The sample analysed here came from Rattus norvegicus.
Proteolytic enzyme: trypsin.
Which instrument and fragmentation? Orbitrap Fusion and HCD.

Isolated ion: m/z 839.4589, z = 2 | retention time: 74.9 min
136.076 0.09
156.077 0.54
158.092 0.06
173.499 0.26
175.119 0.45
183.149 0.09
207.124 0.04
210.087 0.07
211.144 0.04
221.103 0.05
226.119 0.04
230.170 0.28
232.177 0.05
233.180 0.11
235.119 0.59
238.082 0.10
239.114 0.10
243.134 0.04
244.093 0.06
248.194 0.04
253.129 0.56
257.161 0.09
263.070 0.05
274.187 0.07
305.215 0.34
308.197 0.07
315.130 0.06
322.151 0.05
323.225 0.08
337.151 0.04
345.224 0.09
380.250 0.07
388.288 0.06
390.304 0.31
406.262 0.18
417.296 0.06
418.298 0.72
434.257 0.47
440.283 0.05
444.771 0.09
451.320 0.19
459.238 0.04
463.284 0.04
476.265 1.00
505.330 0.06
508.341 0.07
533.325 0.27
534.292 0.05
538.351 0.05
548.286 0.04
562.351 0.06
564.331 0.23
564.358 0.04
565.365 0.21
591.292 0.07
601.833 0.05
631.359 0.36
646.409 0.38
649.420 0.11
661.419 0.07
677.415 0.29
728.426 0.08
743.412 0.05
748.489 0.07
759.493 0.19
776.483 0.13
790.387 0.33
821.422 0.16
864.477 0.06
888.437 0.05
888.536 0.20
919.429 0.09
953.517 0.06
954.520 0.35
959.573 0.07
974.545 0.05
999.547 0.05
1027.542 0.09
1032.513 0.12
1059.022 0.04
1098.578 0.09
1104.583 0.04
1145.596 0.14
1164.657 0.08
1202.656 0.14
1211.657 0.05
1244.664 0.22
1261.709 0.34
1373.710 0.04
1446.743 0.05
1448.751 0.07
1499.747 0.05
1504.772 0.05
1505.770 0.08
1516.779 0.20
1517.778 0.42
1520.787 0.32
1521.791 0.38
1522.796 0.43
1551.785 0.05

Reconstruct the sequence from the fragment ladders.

Precursor at m/z 839.4589 and 2+, hence neutral mass 1676.903 Da.

Reading the y ions from the C-terminus, with water plus a proton (19.018) as the start:
y1 175.119: +156.101 = R
y2 274.187: +99.068 = V
y3 345.224: +71.037 = A
y4 476.265: +131.041 = M
y5 591.292: +115.027 = D
y7 790.387: +199.095 = possibly A + Q
y8 919.429: +129.042 = E
y9 1032.513: +113.084 = L/I
y10 1145.596: +113.083 = L/I
y11 1244.664: +99.068 = V
From: last y ion; to: whole peptide (MH+); difference: 433.25 = E with the terminal +304.21

The b series goes from the N-terminus, and its starting value is a proton (1.007):
b1 434.257: +433.250 = E with the terminal +304.21
b2 533.325: +99.068 = V
b3 646.409: +113.084 = L/I
b4 759.493: +113.084 = L/I
b5 888.536: +129.043 = E
b6 959.573: +71.037 = A
b8 1202.656: +243.083 = possibly D + Q, or E + N, or G + W

Between the cleavages of b 959.573 and y 591.292, by the precursor mass: 128.05 = Q

Matched to [TMTpro]-EVLLEAQDMAVR, 1676.909 Da calc. The mass differences alone cannot distinguish L from I.

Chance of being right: 0.99
Fragment annotation:
- 158.092: y1-17
- 175.119: y1
- 257.161: y2-17
- 274.187: y2
- 305.215: whole tag
- 315.130: internal AQD
- 345.224: y3
- 406.262: a1
- 434.257: b1
- 459.238: y4-17
- 476.265: y4
- 505.330: a2
- 533.325: b2
- 591.292: y5
- 646.409: b3
- 759.493: b4
- 790.387: y7
- 888.536: b5
- 919.429: y8
- 959.573: b6
- 1032.513: y9
- 1145.596: y10
- 1202.656: b8
- 1244.664: y11